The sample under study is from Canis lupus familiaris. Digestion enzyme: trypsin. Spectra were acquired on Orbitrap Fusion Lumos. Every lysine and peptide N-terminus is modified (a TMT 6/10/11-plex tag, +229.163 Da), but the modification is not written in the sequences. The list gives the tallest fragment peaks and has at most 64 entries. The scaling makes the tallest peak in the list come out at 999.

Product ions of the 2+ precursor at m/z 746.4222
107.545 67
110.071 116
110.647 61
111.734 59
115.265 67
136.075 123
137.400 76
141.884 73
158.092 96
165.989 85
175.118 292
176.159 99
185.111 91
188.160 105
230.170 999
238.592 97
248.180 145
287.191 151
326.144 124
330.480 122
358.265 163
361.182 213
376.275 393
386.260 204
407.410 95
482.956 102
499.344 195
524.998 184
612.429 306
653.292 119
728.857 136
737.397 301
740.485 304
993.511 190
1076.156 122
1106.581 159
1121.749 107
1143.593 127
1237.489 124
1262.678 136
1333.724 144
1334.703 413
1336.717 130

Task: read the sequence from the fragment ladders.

Taking the precursor at m/z 746.4222 with its charge of 2+, we get a neutral mass of 1490.830 Da.

y ladder as read from the C-terminus, with water plus a proton (19.018) as the base:
y1 175.118: +156.100 = R
y? 361.182: +186.064 = tentatively W, or A + D, or E + G, order unknown
y? 653.292: +292.110 = tentatively E + Y, order unknown
y? 993.511: +340.219 = unidentified residues
y? 1106.581: +113.070 = L/I
Final y -> MH+: 385.26 = tentatively R, or G + V, after taking off the terminal +229.16, order unknown

Reading from the N-terminal end, the b series starts at a proton (1.007):
b1 287.191: +286.184 = G with the terminal +229.16
b2 386.260: +99.069 = V
b3 499.344: +113.084 = L/I
b4 612.429: +113.085 = L/I
b5 740.485: +128.056 = Q

From b 740.485, y 653.292 and the neutral mass: 99.07 = V

That gives GVLLQV[292.110][186.064]R; these steps do not settle the rest. Any L could be I.

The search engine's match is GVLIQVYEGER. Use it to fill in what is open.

Gap 292.110 -> YE (292.106)
Gap 186.064 -> GE (186.064)
The whole peptide comes to 1490.830 Da, against 1490.830 measured.

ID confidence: 99%
Fragment assignments: 175.118: y1, 361.182: y3, 653.292: y5, 993.511: y8, 1106.581: y9, 287.191: b1, 386.260: b2, 499.344: b3, 612.429: b4, 740.485: b5, 158.092: y1-NH3, 358.265: a2, 136.075: imm Y, 230.170: cleaved tag